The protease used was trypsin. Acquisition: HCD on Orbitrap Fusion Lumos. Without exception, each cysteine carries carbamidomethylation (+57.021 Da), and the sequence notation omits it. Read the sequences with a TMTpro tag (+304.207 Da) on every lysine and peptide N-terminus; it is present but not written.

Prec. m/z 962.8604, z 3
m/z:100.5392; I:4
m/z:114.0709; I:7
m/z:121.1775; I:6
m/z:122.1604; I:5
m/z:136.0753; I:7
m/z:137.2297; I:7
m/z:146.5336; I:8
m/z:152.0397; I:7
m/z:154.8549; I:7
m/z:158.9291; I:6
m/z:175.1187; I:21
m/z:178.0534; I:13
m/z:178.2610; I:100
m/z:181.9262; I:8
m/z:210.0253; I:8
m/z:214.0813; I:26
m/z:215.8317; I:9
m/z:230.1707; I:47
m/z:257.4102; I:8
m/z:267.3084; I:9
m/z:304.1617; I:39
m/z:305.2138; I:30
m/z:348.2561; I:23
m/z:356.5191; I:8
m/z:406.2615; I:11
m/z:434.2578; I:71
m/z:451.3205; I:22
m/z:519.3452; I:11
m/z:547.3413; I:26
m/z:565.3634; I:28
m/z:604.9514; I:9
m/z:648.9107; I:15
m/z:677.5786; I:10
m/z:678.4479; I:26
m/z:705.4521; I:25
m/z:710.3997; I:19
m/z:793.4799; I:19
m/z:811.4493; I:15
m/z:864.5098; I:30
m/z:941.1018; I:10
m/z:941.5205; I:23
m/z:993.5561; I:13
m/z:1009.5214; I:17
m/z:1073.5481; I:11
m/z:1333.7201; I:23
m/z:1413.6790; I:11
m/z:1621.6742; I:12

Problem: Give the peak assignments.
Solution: 434.2578 [b1] | 864.5098 [y5] | 305.2138 [intact tag] | 565.3634 [y2] | 678.4479 [y3] | 547.3413 [b2] | 705.4521 [y7++] | 941.5205 [parent-CH4SO+++] | 451.3205 [y1] | 793.4799 [y4] | 710.3997 [b3] | 1009.5214 [b6-CH4SO] | 811.4493 [b4] | 648.9107 [y6++] | 519.3452 [a2] | 406.2615 [a1] | 1413.6790 [b10-CH4SO] | 136.0753 [imm(Y)]

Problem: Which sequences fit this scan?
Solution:
- EIYTM[Oxidation]DSTTDIKADINK (almost certain)

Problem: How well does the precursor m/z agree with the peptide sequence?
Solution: The m/z calculates to 962.8577, so the error is +2.8 ppm.